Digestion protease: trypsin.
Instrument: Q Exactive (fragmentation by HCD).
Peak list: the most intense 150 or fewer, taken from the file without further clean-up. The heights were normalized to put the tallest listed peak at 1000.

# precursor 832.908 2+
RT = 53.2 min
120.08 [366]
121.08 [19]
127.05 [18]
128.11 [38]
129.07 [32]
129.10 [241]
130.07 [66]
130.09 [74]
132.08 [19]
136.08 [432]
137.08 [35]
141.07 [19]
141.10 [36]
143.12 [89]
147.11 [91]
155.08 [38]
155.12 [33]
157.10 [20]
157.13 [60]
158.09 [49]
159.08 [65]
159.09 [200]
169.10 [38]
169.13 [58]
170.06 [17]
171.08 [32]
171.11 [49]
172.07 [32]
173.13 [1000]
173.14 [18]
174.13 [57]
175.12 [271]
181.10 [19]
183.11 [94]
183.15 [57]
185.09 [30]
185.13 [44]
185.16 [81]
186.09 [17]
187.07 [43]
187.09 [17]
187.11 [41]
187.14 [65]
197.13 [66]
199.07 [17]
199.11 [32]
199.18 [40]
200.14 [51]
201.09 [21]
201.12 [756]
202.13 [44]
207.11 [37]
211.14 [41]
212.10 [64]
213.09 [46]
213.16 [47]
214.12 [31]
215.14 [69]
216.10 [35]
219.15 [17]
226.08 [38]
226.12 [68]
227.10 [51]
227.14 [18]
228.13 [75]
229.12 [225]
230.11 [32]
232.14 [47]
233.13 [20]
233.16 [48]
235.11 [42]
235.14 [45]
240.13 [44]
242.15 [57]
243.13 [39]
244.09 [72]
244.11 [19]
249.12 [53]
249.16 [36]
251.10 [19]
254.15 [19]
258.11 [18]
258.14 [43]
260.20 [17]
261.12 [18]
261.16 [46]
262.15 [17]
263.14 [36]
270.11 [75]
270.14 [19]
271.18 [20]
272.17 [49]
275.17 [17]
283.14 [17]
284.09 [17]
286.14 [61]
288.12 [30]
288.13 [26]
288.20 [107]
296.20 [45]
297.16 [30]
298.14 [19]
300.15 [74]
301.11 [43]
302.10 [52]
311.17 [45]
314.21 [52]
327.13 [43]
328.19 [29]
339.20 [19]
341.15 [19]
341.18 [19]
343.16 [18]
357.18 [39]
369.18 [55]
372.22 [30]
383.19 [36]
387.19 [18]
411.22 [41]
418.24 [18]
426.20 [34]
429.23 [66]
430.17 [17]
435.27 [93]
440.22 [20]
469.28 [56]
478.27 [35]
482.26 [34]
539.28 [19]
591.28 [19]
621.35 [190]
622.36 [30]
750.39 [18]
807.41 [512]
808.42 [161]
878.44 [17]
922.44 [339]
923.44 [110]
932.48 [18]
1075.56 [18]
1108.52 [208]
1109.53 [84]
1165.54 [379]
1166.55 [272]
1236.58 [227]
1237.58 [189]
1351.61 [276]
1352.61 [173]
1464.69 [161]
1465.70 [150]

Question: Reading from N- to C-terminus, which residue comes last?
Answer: Arginine, written R.

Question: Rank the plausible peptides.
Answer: TVLDAGWDGEWFLR 99%

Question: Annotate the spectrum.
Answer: 120.08 is imm F, 121.08 is imm F M+1, 129.07 is int. AG, 158.09 is y1-NH3, 159.08 is int. DA-CO, 159.09 is imm W, 173.13 is a2, 174.13 is a2 M+1, 175.12 is y1, 183.11 is b2-H2O, 185.16 is int. VL-CO, 187.07 is int. DA, 201.12 is b2, 202.13 is b2 M+1, 213.16 is int. VL, 229.12 is int. LD, 233.16 is int. FL-CO, 244.09 is int. DAG, 244.11 is int. GW, 261.16 is int. FL, 271.18 is y2-NH3, 284.09 is int. DGE-H2O, 288.20 is y2, 296.20 is b3-H2O, 300.15 is int. LDA, 302.10 is int. DGE, 314.21 is b3, 328.19 is int. VLD, 357.18 is int. LDAG, 411.22 is b4-H2O, 418.24 is y3-NH3, 429.23 is b4, 430.17 is int. DAGW, 435.27 is y3, 482.26 is b5-H2O, 539.28 is b6-H2O, 621.35 is y4, 622.36 is y4 M+1, 750.39 is y5, 807.41 is y6, 808.42 is y6 M+1, 922.44 is y7, 923.44 is y7 M+1, 1108.52 is y8, 1109.53 is y8 M+1, 1165.54 is y9, 1166.55 is y9 M+1, 1236.58 is y10, 1237.58 is y10 M+1, 1351.61 is y11, 1352.61 is y11 M+1, 1464.69 is y12, 1465.70 is y12 M+1